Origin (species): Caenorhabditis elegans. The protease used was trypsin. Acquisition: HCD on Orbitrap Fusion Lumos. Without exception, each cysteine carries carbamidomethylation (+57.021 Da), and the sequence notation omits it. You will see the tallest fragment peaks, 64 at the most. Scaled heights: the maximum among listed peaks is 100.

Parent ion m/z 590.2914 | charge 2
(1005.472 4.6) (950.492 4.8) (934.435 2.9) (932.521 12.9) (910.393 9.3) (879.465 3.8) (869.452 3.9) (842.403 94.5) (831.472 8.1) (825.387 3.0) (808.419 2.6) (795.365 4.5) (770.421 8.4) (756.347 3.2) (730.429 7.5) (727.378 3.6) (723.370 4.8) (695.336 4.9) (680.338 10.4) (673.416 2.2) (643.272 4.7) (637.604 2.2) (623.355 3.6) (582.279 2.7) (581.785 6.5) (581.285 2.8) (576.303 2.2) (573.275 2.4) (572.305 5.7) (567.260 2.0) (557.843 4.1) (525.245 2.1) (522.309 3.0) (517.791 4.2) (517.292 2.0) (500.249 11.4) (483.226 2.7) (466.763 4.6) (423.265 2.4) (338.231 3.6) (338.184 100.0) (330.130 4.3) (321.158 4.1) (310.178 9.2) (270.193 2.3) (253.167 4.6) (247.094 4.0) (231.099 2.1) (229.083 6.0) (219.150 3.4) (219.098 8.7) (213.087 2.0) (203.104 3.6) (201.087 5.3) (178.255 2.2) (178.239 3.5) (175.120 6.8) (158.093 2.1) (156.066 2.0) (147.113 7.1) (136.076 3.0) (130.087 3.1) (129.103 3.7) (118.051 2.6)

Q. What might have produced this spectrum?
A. {"LRDDLNDYR": "confident"}

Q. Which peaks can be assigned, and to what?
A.
- imm(Y), 136.076
- y1-NH3, 158.093
- y1, 175.120
- b2-NH3, 253.167
- b2, 270.193
- y2-NH3, 321.158
- y2, 338.184
- b4-NH3, 483.226
- b4, 500.249
- y4, 567.260
- precursor-H2O++, 581.285
- precursor-NH3++, 581.785
- y5, 680.338
- b6, 727.378
- y6, 795.365
- b7, 842.403
- y7, 910.393
- b8, 1005.472

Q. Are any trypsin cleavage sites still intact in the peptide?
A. Number missed: 1, directly after R2.